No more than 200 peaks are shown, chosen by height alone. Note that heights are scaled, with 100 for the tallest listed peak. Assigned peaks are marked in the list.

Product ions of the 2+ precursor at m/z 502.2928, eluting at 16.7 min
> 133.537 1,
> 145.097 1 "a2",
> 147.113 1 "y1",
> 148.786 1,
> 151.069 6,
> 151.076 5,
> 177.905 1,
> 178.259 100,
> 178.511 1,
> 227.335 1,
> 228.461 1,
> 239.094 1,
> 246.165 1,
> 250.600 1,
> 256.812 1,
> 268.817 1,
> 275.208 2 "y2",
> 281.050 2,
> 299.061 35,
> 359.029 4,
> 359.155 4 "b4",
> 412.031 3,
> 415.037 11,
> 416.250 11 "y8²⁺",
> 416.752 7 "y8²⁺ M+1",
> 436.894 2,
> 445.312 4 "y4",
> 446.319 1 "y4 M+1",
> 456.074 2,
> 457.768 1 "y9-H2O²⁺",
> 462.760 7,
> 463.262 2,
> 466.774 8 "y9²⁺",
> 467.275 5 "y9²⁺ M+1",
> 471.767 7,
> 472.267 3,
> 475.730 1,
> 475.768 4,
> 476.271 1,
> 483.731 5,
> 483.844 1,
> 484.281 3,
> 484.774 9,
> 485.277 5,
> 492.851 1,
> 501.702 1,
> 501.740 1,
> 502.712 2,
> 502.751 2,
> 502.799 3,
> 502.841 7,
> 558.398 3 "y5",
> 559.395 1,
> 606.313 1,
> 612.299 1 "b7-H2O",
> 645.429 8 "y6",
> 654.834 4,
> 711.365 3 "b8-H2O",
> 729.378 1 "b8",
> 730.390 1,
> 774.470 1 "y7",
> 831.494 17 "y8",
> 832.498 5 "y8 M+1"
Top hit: ATGESIAVKK
Assignment confidence: secure
Formula: C43H78N12O15
Theoretical neutral mass: 1002.5710 Da
Error: +0.1 ppm
Explained intensity: 25%
Backbone bonds with an ion: 8 of 9
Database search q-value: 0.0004
Species: Homo sapiens
Neutral mass: 1002.571 Da

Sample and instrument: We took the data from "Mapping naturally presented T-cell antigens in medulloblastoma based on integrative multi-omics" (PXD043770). Source organism: Homo sapiens. Sample details: material: brain tumor tissue; clinical group: medulloblastoma; extract: HLA class I immunoprecipitation (W6/32). These peptides were analyzed without prior protease digestion. Spectra were acquired by CID fragmentation; the instrument was Orbitrap Fusion Lumos.